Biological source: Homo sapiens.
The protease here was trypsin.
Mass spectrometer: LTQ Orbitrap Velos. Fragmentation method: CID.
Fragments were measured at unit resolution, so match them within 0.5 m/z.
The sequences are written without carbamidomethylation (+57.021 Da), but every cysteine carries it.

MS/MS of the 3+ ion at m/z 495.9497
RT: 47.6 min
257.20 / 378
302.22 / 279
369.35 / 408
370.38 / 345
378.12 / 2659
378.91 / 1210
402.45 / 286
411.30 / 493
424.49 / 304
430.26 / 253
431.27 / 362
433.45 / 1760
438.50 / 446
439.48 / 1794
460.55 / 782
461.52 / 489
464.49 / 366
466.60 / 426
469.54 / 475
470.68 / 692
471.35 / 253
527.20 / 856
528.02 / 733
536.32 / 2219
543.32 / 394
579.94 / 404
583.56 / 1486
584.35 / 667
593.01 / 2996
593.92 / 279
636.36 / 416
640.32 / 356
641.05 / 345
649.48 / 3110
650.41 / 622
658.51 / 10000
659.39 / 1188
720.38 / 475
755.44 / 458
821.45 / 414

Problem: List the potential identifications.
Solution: AVMLLHTHTITSR(+6) (almost certain, 99%)

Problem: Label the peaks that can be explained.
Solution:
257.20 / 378 none
302.22 / 279 b3+
369.35 / 408 y3+
370.38 / 345 none
378.12 / 2659 none
378.91 / 1210 none
402.45 / 286 none
411.30 / 493 y7++
424.49 / 304 none
430.26 / 253 none
431.27 / 362 none
433.45 / 1760 y11-H2O+++
438.50 / 446 none
439.48 / 1794 y11+++
460.55 / 782 none
461.52 / 489 none
464.49 / 366 none
466.60 / 426 none
469.54 / 475 none
470.68 / 692 none
471.35 / 253 none
527.20 / 856 y9-H2O++
528.02 / 733 none
536.32 / 2219 y9++
543.32 / 394 none
579.94 / 404 none
583.56 / 1486 y5+
584.35 / 667 none
593.01 / 2996 y10++
593.92 / 279 none
636.36 / 416 none
640.32 / 356 none
641.05 / 345 none
649.48 / 3110 y11-H2O++
650.41 / 622 none
658.51 / 10000 y11++
659.39 / 1188 none
720.38 / 475 y6+
755.44 / 458 none
821.45 / 414 y7+